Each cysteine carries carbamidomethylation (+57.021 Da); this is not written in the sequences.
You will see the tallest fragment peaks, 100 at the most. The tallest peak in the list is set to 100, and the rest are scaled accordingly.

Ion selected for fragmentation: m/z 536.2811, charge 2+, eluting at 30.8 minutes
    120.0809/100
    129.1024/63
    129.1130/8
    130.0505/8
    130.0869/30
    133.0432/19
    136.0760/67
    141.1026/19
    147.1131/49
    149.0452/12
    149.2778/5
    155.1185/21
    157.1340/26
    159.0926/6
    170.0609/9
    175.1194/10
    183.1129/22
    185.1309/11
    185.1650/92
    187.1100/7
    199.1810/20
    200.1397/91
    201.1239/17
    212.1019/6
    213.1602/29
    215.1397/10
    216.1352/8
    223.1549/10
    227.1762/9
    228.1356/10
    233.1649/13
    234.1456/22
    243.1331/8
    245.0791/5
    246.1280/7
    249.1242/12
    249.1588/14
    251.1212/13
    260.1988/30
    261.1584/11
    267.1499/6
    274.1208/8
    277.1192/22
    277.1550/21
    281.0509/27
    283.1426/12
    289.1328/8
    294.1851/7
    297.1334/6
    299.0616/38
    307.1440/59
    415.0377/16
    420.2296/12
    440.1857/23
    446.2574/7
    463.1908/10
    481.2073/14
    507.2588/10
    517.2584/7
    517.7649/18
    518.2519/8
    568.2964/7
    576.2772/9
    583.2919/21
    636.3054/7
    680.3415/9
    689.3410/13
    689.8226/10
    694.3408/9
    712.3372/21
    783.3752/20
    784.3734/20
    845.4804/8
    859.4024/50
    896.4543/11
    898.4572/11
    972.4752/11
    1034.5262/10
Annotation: y1 (147.1131) | y2 (307.1440) | y3 (420.2296) | y4 (583.2919) | y5 (712.3372) | y6 (859.4024) | b2 (213.1602) | y1-H2O (129.1024) | y1-NH3 (130.0869) | y2-H2O (289.1328) | a2 (185.1650) | int. FEY (440.1857) | Imm-F (120.0809) | Imm-C(cam) (133.0432) | Imm-Y (136.0760)
Proposed peptide: VLFEYICK
Probability correct: 99%
Not ruled out: none in contention
Elemental formula: C51H78N10O13S
Calculated mass: 1070.5471 Da
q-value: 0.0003
Measured neutral mass: 1070.548 Da
Order not shown by the fragments: V1-L2
Another precursor seems to contribute: NIEDVHIFECISK (3+), giving b2 (228.1356) | y2 (234.1456) | y4 (507.2588) | y5 (636.3054) | y6 (783.3752) | y7 (896.4543)

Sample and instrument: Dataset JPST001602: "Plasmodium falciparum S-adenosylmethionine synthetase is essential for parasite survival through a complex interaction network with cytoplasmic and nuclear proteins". Experimental condition: organism: Plasmodium falciparum; strain: NF54; extract: streptavidin pull-down of biotinylated proteins; method: nanoLC-MS/MS Orbitrap Exploris 480 DDA positive mode. Peptides were generated by digestion with trypsin. The experiment used HCD for fragmentation.